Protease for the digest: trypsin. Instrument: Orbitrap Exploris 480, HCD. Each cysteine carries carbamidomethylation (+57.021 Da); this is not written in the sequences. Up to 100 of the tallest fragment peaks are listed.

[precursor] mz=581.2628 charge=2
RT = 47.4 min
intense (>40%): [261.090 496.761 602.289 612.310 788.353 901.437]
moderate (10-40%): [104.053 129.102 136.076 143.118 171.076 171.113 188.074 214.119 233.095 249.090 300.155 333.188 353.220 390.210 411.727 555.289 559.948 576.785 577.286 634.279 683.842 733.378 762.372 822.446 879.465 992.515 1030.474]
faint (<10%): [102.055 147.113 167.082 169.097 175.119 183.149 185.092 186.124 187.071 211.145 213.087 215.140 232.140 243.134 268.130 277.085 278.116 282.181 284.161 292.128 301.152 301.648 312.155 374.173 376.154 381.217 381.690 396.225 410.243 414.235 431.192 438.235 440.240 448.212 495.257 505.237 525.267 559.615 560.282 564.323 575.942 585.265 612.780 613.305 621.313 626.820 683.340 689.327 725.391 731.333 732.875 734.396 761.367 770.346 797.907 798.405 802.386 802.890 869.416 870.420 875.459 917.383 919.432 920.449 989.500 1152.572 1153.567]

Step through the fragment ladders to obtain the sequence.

At charge 2+, a precursor m/z of 581.2628 gives a neutral mass of 1160.511 Da.

For the y series, read from the C-terminus and start from water plus a proton (19.018):
y1 175.119: +156.101 = R
y2 232.140: +57.021 = G
y4 390.210: +158.070 = perhaps A + S, or G + T (order unknown)
y5 505.237: +115.027 = D
y6 602.289: +97.052 = P
y7 731.333: +129.044 = E
y8 788.353: +57.020 = G
y9 901.437: +113.084 = L/I
y10 1030.474: +129.037 = E
Gap from the last y ion to MH+: 131.04 = M

b series, read from the N-terminus, starting from a proton (1.007):
b2 261.090: +260.083 = perhaps E + M (order unknown)
b3 374.173: +113.083 = L/I
b4 431.192: +57.019 = G

Partial sequence: MELGEPD(158.070 Da)GR. Any L could be I.

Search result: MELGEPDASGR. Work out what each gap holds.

AS weighs 158.069, for the gap of 158.070.
Peptide mass: 1160.513 Da (calculated).

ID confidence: very high, 99%
Peak annotations:
- immonium E, 102.055
- immonium M, 104.053
- y1, 175.119
- y2, 232.140
- a2, 233.095
- b2, 261.090
- int ELG, 300.155
- y6(2+), 301.648
- b3, 374.173
- y4, 390.210
- b4, 431.192
- y5, 505.237
- y6-NH3, 585.265
- y6, 602.289
- y7, 731.333
- y8-H2O, 770.346
- y8, 788.353
- y9, 901.437
- y10, 1030.474
Probably co-isolated: M(+15.99)EVNVYNIKGEDTGR/3 at m/z 580.95, with b2 277.085, y3 333.188, b3 376.154, y4 448.212, y6 634.279, y7 762.372, y8 875.459, y9 989.500